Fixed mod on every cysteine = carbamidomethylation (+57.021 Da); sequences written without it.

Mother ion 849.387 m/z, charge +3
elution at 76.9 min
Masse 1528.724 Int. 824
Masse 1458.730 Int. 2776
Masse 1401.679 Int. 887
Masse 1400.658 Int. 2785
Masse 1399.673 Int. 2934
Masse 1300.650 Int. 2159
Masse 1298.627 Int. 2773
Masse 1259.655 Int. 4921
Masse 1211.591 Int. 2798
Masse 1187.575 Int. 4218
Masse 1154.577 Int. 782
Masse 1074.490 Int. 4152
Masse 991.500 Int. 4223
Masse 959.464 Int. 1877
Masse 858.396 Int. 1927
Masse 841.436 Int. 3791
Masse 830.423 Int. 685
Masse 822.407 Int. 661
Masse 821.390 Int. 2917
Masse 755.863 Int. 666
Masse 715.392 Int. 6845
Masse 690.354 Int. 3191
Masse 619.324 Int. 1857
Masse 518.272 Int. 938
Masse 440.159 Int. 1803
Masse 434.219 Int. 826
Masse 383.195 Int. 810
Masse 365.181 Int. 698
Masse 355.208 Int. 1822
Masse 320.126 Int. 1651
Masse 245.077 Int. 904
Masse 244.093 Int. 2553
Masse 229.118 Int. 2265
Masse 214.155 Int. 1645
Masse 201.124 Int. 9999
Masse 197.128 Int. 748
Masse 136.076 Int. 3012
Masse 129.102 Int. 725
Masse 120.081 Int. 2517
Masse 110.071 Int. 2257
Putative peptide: DLQDEGFDVQTSGYGLMATYHAK (confidence 99%)
PTMs: none
Theoretical neutral mass: 2545.1431 Da
Share of listed intensity explained: 53%
Bonds covered: 11 of 22
Species: Solanum lycopersicum
Stretches of unproven order: D1-L2, Q3-Q10, G15-L16, H21-K23
Fragment ions:
ion	m/z
immonium H	110.071
immonium F	120.081
y1-H2O	129.102
immonium Y	136.076
a2	201.124
b2	229.118
internal QD	244.093
internal DE	245.077
internal GFD	320.126
y3	355.208
y4	518.272
y5	619.324
y6	690.354
y14-NH3++	755.863
y7	821.390
y9	991.500
y10	1154.577
y11	1211.591
y12	1298.627
y13	1399.673

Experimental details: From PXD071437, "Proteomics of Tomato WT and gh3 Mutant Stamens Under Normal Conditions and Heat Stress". Sample organism: Solanum lycopersicum. Sample conditions: strain: Micro-Tom; material: stamens from 10 mm floral buds. Cleaved with trypsin. Spectra were acquired on Q Exactive.